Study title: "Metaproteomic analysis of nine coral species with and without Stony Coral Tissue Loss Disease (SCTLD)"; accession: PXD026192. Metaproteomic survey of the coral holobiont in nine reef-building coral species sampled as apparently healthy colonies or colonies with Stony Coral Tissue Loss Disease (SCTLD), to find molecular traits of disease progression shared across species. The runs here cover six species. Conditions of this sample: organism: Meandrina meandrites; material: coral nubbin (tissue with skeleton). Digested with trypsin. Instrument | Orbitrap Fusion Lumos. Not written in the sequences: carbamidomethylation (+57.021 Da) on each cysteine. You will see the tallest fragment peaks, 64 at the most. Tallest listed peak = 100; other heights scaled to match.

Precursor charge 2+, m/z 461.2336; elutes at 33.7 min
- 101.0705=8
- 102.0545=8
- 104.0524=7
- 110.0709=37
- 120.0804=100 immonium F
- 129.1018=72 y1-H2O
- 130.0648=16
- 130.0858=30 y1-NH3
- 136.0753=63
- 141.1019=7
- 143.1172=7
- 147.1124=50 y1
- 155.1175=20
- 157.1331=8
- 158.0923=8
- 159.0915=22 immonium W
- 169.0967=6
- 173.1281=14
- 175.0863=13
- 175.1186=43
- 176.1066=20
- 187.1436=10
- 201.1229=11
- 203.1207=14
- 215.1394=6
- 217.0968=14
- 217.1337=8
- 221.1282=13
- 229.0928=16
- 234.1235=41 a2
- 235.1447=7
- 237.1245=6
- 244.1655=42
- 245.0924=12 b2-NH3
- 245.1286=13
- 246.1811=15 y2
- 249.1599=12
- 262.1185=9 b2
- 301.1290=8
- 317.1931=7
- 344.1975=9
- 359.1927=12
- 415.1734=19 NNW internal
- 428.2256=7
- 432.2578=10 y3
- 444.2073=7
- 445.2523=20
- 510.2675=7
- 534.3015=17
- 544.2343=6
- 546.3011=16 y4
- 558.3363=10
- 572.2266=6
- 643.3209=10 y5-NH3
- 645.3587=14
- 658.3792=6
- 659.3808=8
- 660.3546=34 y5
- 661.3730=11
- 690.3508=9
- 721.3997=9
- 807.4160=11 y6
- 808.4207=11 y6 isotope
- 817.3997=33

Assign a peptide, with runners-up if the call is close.
NFNNWVK
Conf.: 99%

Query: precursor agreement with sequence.
+2.4 ppm, based on a calculated m/z of 461.2325.

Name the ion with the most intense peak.
The ion immonium F gives the peak at m/z 120.0804; it corresponds to the immonium ion of phenylalanine.

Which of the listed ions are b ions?
b2.

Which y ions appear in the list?
y1, y2, y3, y4, y5 and y6.